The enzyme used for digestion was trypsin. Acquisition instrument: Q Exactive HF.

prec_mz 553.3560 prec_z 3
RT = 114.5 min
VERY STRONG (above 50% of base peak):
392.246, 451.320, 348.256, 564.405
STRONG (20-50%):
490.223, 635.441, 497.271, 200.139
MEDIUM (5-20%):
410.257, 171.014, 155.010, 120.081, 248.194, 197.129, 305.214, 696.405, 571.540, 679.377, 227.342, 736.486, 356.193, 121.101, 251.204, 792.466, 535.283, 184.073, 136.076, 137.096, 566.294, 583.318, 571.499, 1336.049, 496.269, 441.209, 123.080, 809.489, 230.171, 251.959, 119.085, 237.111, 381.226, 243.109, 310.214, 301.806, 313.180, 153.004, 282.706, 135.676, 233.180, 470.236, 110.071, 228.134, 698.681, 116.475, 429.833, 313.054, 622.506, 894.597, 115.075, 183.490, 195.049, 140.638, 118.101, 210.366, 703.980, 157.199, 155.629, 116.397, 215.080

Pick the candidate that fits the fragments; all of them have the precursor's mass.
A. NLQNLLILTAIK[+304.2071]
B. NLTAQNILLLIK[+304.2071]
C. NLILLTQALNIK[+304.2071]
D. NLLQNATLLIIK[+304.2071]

A: NLQNLLILTAIK[+304.2071]. How many b and y ions match? 11 for A, 4 for B, 4 for C and 5 for D.

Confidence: 99%
Assigned peaks:
451.320	y1
564.405	y2
282.706	y2 2+
635.441	y3
736.486	y4
228.134	b2
356.193	b3
470.236	b4
583.318	b5
696.405	b6
809.489	b7
566.294	b5-NH3
679.377	b6-NH3
792.466	b7-NH3
200.139	a2
305.214	intact tag